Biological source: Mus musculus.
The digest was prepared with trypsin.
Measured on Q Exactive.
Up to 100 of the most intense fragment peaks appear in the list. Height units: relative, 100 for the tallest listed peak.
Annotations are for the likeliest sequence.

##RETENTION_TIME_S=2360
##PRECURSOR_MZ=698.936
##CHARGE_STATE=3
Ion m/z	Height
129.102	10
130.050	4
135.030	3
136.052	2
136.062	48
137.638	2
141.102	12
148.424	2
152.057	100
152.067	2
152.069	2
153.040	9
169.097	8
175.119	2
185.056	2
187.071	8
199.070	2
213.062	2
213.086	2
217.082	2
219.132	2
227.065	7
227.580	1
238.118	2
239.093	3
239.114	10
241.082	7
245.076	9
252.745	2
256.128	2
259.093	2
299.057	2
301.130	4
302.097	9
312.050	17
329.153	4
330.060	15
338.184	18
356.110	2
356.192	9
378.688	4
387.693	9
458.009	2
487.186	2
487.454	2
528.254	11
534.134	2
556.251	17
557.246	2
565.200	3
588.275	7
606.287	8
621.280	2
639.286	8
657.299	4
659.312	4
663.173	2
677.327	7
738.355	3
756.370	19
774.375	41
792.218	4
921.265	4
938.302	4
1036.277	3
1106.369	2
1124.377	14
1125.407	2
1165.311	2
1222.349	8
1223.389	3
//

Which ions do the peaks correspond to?
219.132 = y2 +TV, 356.192 = y3 +H, 606.287 = y5 +SY, 677.327 = y6 +A, 774.375 = y7 +P, 387.693 = y7++, 534.134 = b5, 663.173 = b6 +E, 792.218 = b7 +E, 921.265 = b8 +E, 1036.277 = b9 +D, 1165.311 = b10 +E, 1222.349 = b11 +G, 338.184 = y3-H2O, 588.275 = y5-H2O, 659.312 = y6-H2O, 756.370 = y7-H2O, 378.688 = y7-H2O++, 565.200 = b6-H3PO4, 938.302 = b9-H3PO4, 1124.377 = b11-H3PO4, 238.118 = int(PAS-H2O), 256.128 = int(PAS), 302.097 = int(DEG), 556.251 = int(PASYH), 657.299 = int(PASYHT)

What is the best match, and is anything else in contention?
GGHS[Phospho]DEEEDEGVPASYHTV (99%)